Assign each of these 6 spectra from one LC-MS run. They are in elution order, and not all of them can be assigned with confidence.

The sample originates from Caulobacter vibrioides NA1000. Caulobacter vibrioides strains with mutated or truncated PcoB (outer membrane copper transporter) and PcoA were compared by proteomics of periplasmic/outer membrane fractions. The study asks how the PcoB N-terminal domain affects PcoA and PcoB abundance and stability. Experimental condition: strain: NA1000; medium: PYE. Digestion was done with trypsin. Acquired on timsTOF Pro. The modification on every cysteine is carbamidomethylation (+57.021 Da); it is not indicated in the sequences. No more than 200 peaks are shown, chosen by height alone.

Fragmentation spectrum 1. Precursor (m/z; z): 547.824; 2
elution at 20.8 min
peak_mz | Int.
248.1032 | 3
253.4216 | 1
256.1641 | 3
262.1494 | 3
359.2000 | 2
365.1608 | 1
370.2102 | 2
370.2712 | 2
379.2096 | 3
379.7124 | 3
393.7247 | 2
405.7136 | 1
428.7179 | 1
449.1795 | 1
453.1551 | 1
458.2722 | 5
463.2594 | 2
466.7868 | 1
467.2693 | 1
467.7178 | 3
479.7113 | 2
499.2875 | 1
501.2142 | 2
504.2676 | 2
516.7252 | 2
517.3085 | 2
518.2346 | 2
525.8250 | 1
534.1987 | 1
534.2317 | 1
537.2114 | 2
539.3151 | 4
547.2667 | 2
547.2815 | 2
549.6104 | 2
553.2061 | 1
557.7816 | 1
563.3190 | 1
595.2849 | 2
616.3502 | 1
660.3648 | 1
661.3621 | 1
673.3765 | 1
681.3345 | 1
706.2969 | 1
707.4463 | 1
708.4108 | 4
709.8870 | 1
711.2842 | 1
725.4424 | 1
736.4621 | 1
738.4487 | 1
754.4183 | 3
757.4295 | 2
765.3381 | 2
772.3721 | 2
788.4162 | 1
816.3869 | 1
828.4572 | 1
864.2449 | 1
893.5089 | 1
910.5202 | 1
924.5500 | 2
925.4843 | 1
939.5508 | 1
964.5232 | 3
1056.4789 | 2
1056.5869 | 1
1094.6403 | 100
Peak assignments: [(256.1641, "b3"), (262.1494, "y2"), (359.2000, "y3"), (370.2102, "b4"), (467.2693, "b5"), (539.3151, "prec-NH3++"), (563.3190, "b6-NH3"), (708.4108, "y6-NH3"), (725.4424, "y6"), (893.5089, "y8-NH3"), (910.5202, "y8"), (964.5232, "y9-NH3"), (1094.6403, "prec")]
Candidate: LAANPLRPSR 0.80

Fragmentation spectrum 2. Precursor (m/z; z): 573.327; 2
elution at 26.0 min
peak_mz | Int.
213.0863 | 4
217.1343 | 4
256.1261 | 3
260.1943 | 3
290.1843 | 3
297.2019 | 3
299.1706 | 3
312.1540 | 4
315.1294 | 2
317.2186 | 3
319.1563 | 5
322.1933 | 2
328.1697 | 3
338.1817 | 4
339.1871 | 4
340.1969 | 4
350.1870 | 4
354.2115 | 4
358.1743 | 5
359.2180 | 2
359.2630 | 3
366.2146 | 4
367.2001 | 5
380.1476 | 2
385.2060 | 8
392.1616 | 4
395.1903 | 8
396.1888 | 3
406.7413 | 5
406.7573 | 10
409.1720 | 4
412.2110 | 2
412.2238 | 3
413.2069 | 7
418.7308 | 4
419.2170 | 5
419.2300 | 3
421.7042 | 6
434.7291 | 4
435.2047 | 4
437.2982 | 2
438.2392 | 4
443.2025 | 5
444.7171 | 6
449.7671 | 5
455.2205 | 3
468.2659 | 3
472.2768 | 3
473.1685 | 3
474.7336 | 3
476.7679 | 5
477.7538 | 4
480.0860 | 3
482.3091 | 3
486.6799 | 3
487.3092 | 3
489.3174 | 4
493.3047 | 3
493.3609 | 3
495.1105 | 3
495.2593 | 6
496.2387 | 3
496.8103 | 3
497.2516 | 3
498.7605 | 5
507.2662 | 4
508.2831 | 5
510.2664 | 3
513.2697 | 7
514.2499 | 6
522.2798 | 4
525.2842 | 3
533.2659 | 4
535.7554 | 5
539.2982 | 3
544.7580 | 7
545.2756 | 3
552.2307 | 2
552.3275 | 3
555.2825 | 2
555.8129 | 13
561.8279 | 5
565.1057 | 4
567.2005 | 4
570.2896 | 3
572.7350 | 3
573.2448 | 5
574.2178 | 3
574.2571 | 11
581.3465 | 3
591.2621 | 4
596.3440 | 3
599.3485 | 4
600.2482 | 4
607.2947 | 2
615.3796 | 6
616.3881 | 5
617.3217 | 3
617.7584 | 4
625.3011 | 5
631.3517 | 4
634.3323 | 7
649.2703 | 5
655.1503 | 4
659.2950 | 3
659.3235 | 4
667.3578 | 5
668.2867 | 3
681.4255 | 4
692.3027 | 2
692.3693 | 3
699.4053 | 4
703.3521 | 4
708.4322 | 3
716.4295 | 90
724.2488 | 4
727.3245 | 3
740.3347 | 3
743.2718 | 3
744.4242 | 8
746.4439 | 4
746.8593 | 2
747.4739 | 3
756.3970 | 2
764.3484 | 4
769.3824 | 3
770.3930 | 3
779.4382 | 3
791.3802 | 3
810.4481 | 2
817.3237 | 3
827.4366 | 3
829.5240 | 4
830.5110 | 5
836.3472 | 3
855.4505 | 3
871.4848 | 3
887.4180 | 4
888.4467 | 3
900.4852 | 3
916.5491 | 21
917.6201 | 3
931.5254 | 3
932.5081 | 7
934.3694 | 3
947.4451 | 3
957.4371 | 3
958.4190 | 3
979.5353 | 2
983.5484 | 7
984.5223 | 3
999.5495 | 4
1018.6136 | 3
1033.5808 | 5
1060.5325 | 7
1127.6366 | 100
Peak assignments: [(213.0863, "b2-NH3"), (260.1943, "y2"), (359.2630, "y3"), (406.7413, "y7-NH3++"), (412.2238, "b4-H2O"), (413.2069, "b4-NH3"), (449.7671, "y8-H2O++"), (513.2697, "b5-H2O"), (514.2499, "b5-NH3"), (615.3796, "y5"), (659.3235, "b6"), (699.4053, "y6-NH3"), (716.4295, "y6"), (769.3824, "b7-H2O"), (829.5240, "y7"), (916.5491, "y8"), (999.5495, "b9")]
Candidate: QTSITQQVLK 0.99
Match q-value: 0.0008; Source protein: NAD-specific glutamate dehydrogenase GdhZ (gdhZ, A0A0H3C571)

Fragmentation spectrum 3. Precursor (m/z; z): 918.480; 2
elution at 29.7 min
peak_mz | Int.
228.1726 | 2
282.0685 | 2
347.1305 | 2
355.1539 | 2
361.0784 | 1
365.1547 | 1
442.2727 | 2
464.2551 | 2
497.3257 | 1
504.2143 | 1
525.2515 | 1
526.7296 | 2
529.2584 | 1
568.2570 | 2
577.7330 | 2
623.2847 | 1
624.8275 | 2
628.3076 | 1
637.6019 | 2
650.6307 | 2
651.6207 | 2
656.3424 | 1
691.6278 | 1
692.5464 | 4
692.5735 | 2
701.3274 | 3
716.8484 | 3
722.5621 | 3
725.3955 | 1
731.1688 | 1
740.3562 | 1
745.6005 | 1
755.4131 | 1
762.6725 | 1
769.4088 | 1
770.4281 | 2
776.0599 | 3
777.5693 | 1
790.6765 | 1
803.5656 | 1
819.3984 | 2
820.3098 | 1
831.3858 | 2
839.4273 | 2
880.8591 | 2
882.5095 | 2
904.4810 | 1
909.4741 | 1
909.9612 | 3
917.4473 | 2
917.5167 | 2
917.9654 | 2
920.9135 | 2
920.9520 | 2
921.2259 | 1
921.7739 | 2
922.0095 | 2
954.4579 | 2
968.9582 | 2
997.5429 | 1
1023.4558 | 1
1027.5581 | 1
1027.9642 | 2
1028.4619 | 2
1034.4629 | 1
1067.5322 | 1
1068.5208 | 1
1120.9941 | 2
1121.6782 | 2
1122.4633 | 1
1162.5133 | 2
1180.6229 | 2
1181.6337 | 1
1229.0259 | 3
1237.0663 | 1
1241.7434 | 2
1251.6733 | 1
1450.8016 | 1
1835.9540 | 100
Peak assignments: [(228.1726, "b2"), (656.3424, "b7"), (740.3562, "y7"), (769.4088, "b8"), (839.4273, "y8"), (882.5095, "b9"), (909.4741, "prec-H2O++"), (909.9612, "prec-NH3++"), (954.4579, "y9"), (997.5429, "b10"), (1067.5322, "y10"), (1180.6229, "y11"), (1181.6337, "y11 iso1"), (1251.6733, "y12"), (1835.9540, "prec")]
Candidate: VKGDNAALLDVYNSAGTK 0.75

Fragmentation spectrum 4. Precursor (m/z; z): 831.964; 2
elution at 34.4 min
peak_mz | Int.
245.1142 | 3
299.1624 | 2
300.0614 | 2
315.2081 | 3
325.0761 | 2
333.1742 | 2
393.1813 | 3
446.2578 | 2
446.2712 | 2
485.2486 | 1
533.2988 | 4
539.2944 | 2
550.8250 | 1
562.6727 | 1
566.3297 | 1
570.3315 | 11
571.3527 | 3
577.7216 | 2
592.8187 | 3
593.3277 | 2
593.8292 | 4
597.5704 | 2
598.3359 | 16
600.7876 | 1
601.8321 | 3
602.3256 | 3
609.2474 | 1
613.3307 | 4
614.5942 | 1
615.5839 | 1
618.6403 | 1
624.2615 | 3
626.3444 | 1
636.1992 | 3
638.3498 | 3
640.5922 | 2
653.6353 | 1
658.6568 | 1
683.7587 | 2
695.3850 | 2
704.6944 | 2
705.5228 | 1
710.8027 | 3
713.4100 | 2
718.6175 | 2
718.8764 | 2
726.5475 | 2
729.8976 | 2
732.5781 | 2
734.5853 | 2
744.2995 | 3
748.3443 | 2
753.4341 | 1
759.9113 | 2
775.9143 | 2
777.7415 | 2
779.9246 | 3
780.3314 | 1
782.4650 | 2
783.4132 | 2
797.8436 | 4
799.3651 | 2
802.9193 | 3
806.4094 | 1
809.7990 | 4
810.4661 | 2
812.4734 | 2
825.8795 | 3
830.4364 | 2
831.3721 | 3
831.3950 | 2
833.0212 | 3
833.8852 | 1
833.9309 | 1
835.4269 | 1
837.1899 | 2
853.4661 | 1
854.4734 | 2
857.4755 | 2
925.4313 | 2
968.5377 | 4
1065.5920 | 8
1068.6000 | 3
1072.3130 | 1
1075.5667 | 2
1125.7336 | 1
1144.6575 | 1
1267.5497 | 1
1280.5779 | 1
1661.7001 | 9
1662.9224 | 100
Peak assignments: [(333.1742, "y3"), (446.2578, "y4"), (533.2988, "y11++"), (592.8187, "y12-H2O++"), (593.3277, "y12-NH3++"), (598.3359, "b5"), (601.8321, "y12++"), (695.3850, "b6"), (713.4100, "y7"), (718.8764, "y14++"), (810.4661, "y8"), (835.4269, "b8-H2O"), (853.4661, "b8"), (968.5377, "y10"), (1065.5920, "y11"), (1662.9224, "prec")]
Candidate: LLYAHPSAPPLGLGEK 0.99
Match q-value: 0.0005; Source protein: Heme:hemopexin-binding protein (CCNA_00639, A0A0H3C583)

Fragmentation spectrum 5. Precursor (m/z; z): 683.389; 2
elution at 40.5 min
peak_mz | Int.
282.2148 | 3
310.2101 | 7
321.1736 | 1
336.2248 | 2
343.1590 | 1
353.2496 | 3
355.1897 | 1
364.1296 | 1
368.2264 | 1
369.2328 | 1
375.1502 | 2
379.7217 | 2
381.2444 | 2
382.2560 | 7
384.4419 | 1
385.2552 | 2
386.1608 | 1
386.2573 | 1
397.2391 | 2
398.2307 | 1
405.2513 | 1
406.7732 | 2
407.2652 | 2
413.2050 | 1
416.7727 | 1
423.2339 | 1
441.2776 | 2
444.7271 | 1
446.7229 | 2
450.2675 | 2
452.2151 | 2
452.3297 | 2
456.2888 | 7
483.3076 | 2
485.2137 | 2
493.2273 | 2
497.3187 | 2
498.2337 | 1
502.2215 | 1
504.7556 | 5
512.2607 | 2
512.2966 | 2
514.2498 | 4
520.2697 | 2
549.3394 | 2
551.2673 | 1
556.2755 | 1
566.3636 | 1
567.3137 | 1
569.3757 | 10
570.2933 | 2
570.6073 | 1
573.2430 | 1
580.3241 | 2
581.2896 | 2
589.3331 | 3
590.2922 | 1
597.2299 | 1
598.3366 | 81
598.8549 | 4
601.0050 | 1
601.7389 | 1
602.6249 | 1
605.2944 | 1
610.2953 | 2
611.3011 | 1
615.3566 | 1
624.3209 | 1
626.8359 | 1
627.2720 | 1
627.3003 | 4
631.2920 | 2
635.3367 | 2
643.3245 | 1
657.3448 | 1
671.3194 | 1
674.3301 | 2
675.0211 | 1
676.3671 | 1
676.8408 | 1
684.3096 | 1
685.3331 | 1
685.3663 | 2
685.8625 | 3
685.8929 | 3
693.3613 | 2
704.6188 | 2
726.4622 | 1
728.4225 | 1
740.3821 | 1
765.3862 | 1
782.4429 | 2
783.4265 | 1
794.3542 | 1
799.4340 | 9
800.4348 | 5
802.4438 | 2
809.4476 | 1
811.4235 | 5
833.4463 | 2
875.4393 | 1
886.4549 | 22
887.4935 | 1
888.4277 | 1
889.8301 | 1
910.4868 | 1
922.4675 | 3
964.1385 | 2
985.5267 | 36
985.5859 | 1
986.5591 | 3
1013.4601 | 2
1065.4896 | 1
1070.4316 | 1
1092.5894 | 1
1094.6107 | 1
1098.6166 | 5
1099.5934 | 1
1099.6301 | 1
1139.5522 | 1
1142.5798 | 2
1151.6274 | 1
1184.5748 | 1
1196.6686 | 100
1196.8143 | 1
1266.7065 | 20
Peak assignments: [(310.2101, "internal PIV"), (368.2264, "y3-NH3"), (381.2444, "b4"), (385.2552, "y3"), (456.2888, "y4"), (549.3394, "b6-H2O"), (569.3757, "y5"), (589.3331, "y11-H2O++"), (598.3366, "y11++"), (627.3003, "internal PIVSDD"), (799.4340, "y7"), (800.4348, "y7 iso1"), (886.4549, "y8"), (910.4868, "b9"), (985.5267, "y9"), (1098.6166, "y10"), (1266.7065, "y12")]
Candidate: VAPIVSDDLAPLR 0.99
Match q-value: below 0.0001; Source protein: Shikimate kinase (aroK, B8H331)

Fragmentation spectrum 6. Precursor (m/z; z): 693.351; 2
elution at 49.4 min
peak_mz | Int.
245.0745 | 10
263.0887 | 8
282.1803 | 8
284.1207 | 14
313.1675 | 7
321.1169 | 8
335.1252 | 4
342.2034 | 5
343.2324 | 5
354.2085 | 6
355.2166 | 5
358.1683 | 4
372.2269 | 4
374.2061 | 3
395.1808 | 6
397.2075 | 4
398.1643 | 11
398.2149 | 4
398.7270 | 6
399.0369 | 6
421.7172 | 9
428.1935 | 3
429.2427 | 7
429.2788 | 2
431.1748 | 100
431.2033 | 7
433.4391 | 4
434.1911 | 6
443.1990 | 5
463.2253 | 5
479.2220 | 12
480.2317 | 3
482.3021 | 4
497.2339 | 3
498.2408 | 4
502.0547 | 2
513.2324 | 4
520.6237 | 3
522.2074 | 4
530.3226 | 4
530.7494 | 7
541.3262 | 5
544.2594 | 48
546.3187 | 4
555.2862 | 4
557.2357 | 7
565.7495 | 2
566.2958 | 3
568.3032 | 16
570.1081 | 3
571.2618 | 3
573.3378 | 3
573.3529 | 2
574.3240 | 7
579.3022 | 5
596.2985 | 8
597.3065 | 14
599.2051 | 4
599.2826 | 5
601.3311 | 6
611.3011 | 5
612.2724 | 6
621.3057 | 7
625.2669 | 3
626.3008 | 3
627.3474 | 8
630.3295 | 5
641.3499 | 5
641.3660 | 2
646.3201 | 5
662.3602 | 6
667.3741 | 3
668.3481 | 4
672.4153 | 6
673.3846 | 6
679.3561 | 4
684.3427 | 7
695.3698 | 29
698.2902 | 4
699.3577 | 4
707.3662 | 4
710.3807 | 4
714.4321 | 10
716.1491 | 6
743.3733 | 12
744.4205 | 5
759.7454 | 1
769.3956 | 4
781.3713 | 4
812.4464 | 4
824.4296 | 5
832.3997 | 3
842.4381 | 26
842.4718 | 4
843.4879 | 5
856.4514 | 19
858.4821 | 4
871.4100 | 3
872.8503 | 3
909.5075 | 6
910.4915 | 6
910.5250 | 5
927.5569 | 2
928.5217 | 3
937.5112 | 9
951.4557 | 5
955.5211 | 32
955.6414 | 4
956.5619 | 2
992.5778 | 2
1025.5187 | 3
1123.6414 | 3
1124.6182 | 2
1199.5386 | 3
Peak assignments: [(245.0745, "y2-H2O"), (263.0887, "y2"), (282.1803, "internal LPA"), (284.1207, "internal PAD"), (397.2075, "internal LPAD"), (431.1748, "y4"), (479.2220, "b6-H2O"), (497.2339, "b6"), (544.2594, "y5"), (568.3032, "a7"), (596.2985, "b7"), (667.3741, "a8"), (684.3427, "prec-H2O++"), (695.3698, "b8"), (824.4296, "b9-H2O"), (842.4381, "b9"), (937.5112, "b10-H2O"), (955.5211, "b10")]
Candidate: VGGPADVVFLPADE 0.90
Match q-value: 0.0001; Source protein: UDP-N-acetylenolpyruvoylglucosamine reductase (murB, B8H085)